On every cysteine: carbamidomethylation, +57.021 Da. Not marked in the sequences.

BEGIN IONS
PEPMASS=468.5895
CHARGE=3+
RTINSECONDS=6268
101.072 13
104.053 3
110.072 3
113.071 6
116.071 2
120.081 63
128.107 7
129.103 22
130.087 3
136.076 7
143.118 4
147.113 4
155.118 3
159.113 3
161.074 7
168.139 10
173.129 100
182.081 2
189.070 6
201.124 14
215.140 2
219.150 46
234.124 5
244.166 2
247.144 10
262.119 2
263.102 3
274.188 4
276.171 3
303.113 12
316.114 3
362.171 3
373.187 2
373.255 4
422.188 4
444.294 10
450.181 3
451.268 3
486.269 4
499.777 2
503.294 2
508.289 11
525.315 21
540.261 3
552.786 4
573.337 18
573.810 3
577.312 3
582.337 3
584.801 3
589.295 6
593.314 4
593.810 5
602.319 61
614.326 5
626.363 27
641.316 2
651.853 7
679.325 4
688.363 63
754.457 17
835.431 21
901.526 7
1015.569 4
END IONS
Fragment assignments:
- 215.140: y2 +PV
- 525.315: y5 +PRG
- 626.363: y6 +T
- 754.457: y7 +K
- 901.526: y8 +F
- 451.268: y8²⁺
- 1015.569: y9 +N
- 508.289: y9²⁺
- 573.810: y10²⁺ +M
- 602.319: y11²⁺ +G
- 651.853: y12²⁺ +V
- 201.124: b2 +TV
- 499.777: y9-NH3²⁺
- 593.314: y11-H2O²⁺
- 593.810: y11-NH3²⁺
- 173.129: a2
- 161.074: GM-CO internal
- 189.070: GM internal
- 234.124: NF-CO internal
- 262.119: NF internal
- 276.171: FK internal
- 303.113: GMN internal
- 450.181: GMNF internal
- 104.053: M immonium
- 120.081: F immonium
Sequence: TVGMNFKTPRGPV
Assignment confidence: 99%
Other possibilities: n/a
Theoretical neutral mass: 1402.7391 Da
Protein: Small ribosomal subunit protein eS17 (RPS17, P08708)
Protein's organism: Homo sapiens
Measured neutral mass: 1402.747 Da

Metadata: The sample is from Homo sapiens. MS/MS fragmentation: HCD.